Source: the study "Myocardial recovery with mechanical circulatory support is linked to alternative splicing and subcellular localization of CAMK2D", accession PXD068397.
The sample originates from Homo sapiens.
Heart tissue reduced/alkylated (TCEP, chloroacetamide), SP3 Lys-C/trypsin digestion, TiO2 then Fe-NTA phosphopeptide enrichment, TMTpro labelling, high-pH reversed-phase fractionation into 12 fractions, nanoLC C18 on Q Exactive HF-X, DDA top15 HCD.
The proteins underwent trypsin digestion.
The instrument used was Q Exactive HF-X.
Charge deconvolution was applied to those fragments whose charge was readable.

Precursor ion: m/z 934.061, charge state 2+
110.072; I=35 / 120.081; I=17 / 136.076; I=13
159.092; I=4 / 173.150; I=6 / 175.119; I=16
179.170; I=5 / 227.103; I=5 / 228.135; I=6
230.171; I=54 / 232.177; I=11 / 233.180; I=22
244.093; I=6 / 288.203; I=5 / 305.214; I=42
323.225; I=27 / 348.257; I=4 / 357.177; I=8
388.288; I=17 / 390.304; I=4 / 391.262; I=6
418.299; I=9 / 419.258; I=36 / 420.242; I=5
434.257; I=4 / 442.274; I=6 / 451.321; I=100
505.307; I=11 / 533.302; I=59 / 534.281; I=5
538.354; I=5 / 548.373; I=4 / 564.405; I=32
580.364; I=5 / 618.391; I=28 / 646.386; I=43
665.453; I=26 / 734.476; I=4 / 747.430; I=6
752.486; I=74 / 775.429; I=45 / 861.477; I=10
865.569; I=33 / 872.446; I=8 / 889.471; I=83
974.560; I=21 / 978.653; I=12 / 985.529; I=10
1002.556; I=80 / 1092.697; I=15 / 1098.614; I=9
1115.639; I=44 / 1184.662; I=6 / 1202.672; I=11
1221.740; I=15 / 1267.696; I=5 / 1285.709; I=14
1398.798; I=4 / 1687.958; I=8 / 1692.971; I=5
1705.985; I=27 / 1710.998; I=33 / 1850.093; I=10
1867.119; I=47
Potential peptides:
1. [+304.2071]-NNIENLISTLK[+304.2071] | 99%
PTMs: a TMTpro tag on the N-terminus and a TMTpro tag on K11 | Formula: C70[13C]14H145N17[15N]4O25 | Bonds covered: 10 of 10 | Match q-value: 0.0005 | Measured neutral mass: 1866.107 Da
Fragment ions:
m/z 228.135: internal-NI
m/z 244.093: internal-EN
m/z 305.214: tag ion
m/z 357.177: internal-NIE
m/z 391.262: a1
m/z 419.258: b1
m/z 451.321: y1
m/z 505.307: a2
m/z 533.302: b2
m/z 564.405: y2
m/z 618.391: a3
m/z 646.386: b3
m/z 665.453: y3
m/z 734.476: y4-H2O
m/z 747.430: a4
m/z 752.486: y4
m/z 775.429: b4
m/z 861.477: a5
m/z 865.569: y5
m/z 872.446: b5-NH3
m/z 889.471: b5
m/z 974.560: a6
m/z 978.653: y6
m/z 985.529: b6-NH3
m/z 1002.556: b6
m/z 1092.697: y7
m/z 1098.614: b7-NH3
m/z 1115.639: b7
m/z 1184.662: b8-H2O
m/z 1202.672: b8
m/z 1221.740: y8
m/z 1285.709: b9-H2O
m/z 1398.798: b10-H2O
m/z 1867.119: precursor